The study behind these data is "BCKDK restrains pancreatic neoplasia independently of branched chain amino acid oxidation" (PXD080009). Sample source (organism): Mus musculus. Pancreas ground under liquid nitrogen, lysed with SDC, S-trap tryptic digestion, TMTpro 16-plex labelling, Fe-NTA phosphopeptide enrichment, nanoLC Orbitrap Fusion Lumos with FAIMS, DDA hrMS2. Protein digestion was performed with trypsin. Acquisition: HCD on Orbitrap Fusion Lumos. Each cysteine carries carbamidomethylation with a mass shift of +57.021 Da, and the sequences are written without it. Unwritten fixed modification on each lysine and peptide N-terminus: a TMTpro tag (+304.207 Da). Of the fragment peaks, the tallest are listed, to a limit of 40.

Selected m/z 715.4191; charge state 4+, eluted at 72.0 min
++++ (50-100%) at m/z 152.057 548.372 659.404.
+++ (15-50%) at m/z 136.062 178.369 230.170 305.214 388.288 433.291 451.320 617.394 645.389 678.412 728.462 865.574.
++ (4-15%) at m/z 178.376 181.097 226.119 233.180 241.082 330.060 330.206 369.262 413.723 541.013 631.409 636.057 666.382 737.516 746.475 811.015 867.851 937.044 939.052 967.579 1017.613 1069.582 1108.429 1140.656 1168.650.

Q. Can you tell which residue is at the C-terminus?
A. K = lysine.

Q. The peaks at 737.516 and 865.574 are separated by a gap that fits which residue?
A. gap=128.058; residue=glutamine (Q); residue mass=128.059

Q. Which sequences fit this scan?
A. KQPPKEPSEVPT[+79.9663]PK (prob. 0.98)

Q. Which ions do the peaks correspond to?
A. 226.12 [int(QP)] | 305.21 [intact tag] | 369.26 [b(1)^2] | 413.72 [y(4)^2] | 433.29 [b(2)^2] | 451.32 [y(1)] | 541.01 [b(6)^3] | 548.37 [y(2)] | 631.41 [y(3)-H3PO4] | 645.39 [b(9)^3] | 659.40 [int(PKE)] | 678.41 [b(10)^3] | 728.46 [y(4)-H3PO4] | 737.52 [b(1)] | 811.02 [b(6)^2] | 865.57 [b(2)] | 967.58 [b(9)^2] | 1140.66 [y(8)-H3PO4]

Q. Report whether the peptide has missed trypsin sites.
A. 2; cleavage was missed after K1 and K5.

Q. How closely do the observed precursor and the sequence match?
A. The calculated m/z equals 715.4188; accordingly, the error equals +0.4 ppm.

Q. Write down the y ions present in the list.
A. y1, y2 and y4.

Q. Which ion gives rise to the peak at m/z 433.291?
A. The peak at m/z 433.291 belongs to b(2)^2, i.e. the first 2 residues (KQ), charge 2+.